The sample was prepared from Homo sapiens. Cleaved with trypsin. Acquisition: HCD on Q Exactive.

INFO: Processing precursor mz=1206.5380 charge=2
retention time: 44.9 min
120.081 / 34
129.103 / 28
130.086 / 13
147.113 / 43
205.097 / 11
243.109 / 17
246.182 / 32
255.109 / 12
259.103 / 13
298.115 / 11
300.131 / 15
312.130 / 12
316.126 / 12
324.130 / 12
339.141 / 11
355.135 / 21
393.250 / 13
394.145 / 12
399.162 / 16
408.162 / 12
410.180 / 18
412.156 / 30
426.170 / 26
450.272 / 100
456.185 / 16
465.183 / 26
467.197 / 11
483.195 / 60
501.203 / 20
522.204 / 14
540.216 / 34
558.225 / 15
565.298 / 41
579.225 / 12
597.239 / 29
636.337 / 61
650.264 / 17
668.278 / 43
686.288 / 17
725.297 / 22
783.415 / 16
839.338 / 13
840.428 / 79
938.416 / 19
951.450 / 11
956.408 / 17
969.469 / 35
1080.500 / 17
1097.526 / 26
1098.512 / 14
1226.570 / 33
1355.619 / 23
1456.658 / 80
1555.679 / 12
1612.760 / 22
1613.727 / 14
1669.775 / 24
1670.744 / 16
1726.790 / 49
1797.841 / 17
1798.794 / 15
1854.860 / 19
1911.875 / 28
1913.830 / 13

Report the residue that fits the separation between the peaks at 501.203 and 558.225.
The step is 57.022; glycine (G) has residue mass 57.021 and matches it.

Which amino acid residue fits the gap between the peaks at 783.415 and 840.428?
Gap 57.013: glycine (G), residue mass 57.021.

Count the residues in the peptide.
28 amino acid residues.

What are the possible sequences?
GGGSGGGAGGAGGGVTEEQEGFADGFVK
Estimated confidence: 0.99

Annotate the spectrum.
120.081 immonium F | 129.103 y1-H2O+ | 130.086 y1-NH3+ | 147.113 y1+ | 205.097 internal GF | 243.109 internal GGGA | 246.182 y2+ | 259.103 b4+ | 298.115 b5-H2O+ | 316.126 b5+ | 355.135 b6-H2O+ | 393.250 y3+ | 412.156 b7-H2O+ | 450.272 y4+ | 483.195 b8-H2O+ | 501.203 b8+ | 540.216 b9-H2O+ | 558.225 b9+ | 565.298 y5+ | 597.239 b10-H2O+ | 636.337 y6+ | 668.278 b11-H2O+ | 686.288 b11+ | 725.297 b12-H2O+ | 783.415 y7+ | 839.338 b14-H2O+ | 840.428 y8+ | 938.416 b15-H2O+ | 951.450 y9-H2O+ | 956.408 b15+ | 969.469 y9+ | 1080.500 y10-NH3+ | 1097.526 y10+ | 1226.570 y11+ | 1355.619 y12+ | 1456.658 y13+ | 1612.760 y15+ | 1669.775 y16+ | 1726.790 y17+ | 1797.841 y18+ | 1854.860 y19+ | 1911.875 y20+

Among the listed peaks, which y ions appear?
y1, y2, y3, y4, y5, y6, y7, y8, y9, y10, y11, y12, y13, y15, y16, y17, y18, y19 and y20.

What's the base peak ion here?
mz=450.272; ion=y4+; description=the last 4 residues (GFVK), charge 1+

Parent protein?
Transcription factor JunB (JUNB, P17275), residues 114 to 141.